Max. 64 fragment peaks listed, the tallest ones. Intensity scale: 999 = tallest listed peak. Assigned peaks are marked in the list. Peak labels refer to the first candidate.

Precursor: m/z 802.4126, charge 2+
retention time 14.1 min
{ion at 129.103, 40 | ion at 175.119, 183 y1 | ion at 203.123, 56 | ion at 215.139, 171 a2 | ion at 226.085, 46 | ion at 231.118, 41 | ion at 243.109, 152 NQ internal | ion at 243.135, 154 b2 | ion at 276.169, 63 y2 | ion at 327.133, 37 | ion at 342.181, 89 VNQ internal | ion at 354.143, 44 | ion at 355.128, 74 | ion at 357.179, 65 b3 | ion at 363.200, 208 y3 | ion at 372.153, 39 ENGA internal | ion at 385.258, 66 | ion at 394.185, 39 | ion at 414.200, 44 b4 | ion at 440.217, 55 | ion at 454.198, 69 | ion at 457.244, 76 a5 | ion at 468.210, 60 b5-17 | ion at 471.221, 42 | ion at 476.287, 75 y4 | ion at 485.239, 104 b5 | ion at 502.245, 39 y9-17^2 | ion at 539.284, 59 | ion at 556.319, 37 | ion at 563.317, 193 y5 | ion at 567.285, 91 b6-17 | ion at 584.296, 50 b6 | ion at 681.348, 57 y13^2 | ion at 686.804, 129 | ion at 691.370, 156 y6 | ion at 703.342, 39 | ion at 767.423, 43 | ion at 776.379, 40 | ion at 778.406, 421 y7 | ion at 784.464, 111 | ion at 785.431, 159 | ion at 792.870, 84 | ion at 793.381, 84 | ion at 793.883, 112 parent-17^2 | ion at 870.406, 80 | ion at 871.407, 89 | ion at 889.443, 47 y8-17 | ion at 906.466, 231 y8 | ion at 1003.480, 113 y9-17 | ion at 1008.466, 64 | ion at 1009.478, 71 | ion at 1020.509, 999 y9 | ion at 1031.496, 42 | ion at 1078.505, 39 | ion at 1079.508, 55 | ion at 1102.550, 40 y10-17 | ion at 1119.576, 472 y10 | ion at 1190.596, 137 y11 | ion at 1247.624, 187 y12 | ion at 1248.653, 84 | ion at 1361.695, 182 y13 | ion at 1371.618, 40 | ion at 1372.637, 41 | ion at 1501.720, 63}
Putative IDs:
* LENGAVNQSQSLSTR (0.90)
PTMs: none | Chemical formula: C64H110N22O26 | Calculated monoisotopic mass: 1602.7962 Da | Precursor mass error: +9.0 ppm | Share of listed intensity explained: 71% | Source protein: TonB-dependent receptor plug (Celly_0671, F0RBA3) | Order taken from the database: L1-E2

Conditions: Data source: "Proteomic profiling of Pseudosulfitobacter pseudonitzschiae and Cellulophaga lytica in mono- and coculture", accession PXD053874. The study's record names Cellulophaga lytica and Pseudosulfitobacter pseudonitzschiae. Protease used: trypsin. These are HCD spectra acquired on Orbitrap Exploris 480.